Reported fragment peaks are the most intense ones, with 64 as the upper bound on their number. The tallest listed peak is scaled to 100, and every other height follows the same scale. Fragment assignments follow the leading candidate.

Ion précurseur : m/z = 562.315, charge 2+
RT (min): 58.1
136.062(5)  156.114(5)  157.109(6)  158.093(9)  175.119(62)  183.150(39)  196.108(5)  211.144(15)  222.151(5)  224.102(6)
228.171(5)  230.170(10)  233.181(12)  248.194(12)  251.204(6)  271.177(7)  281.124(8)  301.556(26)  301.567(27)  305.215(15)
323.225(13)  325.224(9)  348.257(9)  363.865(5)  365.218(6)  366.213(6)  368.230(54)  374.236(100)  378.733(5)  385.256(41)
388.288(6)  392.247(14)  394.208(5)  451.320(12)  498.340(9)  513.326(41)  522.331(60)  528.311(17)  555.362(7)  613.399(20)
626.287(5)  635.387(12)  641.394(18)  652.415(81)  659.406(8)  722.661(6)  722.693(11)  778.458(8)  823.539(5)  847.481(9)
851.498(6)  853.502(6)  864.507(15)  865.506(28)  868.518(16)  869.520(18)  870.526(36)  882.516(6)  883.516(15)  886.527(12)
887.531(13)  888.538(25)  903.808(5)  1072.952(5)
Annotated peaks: 175.119 (y1), 385.256 (y3), 498.340 (y4), 555.362 (y5), 652.415 (y6), 626.287 (b3), 157.109 (y1-H2O), 158.093 (y1-NH3), 271.177 (y2-NH3), 368.230 (y3-NH3), 635.387 (y6-NH3), 528.311 (b3-H3PO4), 641.394 (b4-H3PO4), 513.326 (precursor-H3PO4++), 365.218 (PGLP internal), 305.215 (cleaved tag)
Proposed peptide: (+304.21)-S(+79.97)PGLPIR, 50%; alternatively (+304.21)-S(+79.97)PGLPLR, 50%
Leucine and isoleucine cannot be told apart here.
Precursor neutral mass: 1122.615 Da

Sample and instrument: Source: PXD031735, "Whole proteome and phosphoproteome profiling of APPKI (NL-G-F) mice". Organism(s): Mus musculus. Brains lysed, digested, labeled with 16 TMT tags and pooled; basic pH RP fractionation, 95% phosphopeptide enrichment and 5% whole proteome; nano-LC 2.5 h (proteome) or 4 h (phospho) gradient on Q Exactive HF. Recorded for this sample: material: brain. The enzyme used for digestion was trypsin. Instrument = Q Exactive HF; fragmentation = HCD.